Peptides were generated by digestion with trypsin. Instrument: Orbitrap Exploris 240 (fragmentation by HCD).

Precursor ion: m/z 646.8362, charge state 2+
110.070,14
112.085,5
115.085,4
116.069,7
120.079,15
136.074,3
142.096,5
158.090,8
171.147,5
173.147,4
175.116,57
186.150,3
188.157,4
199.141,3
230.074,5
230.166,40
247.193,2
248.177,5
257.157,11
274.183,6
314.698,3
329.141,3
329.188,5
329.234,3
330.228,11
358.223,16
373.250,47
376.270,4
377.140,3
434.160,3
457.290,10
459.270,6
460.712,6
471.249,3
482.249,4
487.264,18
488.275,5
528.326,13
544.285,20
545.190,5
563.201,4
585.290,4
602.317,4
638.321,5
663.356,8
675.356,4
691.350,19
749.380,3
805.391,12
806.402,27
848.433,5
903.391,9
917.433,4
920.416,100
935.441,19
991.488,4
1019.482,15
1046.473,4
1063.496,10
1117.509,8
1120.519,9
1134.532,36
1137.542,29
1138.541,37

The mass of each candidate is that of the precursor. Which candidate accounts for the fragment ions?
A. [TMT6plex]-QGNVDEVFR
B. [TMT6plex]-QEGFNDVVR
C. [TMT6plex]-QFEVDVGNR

Answer: B ([TMT6plex]-QEGFNDVVR).

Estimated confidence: 0.99
Identified fragments: R-NH3 immonium 112.085 | F immonium 120.079 | y1-NH3 158.090 | internal VV-CO 171.147 | y1 175.116 | internal VV 199.141 | internal ND 230.074 | whole tag 230.166 | y2-NH3 257.157 | y2 274.183 | internal NDV 329.141 | a1 330.228 | b1 358.223 | y3 373.250 | internal FND 377.140 | internal GFND 434.160 | a2 459.270 | y4-NH3 471.249 | b2 487.264 | y4 488.275 | b3 544.285 | y5-NH3 585.290 | y5 602.317 | prec-NH3^2 638.321 | a4 663.356 | b4 691.350 | y6 749.380 | b5 805.391 | y7 806.402 | b6-NH3 903.391 | y8-H2O 917.433 | b6 920.416 | y8 935.441 | a7 991.488 | b7 1019.482